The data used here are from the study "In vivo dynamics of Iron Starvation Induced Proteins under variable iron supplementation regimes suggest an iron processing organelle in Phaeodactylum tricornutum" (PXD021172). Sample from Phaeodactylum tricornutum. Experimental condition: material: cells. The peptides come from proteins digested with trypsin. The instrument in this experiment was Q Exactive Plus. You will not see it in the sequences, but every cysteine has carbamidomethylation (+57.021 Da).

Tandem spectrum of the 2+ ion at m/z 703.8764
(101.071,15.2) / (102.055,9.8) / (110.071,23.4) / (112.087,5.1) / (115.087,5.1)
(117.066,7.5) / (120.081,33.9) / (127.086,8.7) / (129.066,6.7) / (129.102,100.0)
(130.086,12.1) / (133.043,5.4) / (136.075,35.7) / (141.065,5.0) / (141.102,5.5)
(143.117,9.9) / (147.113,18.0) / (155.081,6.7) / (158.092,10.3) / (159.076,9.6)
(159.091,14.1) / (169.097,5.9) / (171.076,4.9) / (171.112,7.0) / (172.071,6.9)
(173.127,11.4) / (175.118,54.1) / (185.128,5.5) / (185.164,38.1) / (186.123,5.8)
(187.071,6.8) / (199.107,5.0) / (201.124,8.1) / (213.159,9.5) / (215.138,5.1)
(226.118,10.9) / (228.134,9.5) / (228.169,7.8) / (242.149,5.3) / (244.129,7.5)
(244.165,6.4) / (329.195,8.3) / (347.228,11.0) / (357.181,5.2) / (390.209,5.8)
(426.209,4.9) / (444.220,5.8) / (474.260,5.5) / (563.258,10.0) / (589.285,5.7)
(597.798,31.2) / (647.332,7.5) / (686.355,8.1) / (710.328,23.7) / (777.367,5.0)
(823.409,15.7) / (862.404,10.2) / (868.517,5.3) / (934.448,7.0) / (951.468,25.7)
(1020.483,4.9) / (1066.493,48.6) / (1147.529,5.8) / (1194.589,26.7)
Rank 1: IVKDQLFCLDR (0.99)
Modified residues: only the fixed ones | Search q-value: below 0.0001 | Taxon: Phaeodactylum tricornutum | Neutral mass: 1405.738 Da | Order not fixed by the main ion series: C8-D10
Peak assignments:
101.071 imm(Q)
112.087 imm(R-NH3)
120.081 imm(F)
133.043 imm(C(cam))
158.092 y1-NH3
175.118 y1
185.164 a2
213.159 b2
228.169 internal-VK
242.149 internal-QL
244.129 internal-KD
563.258 y4
589.285 y9-NH3²⁺
597.798 y9²⁺
647.332 y10²⁺
710.328 y5
823.409 y6
934.448 y7-NH3
951.468 y7
1066.493 y8
1194.589 y9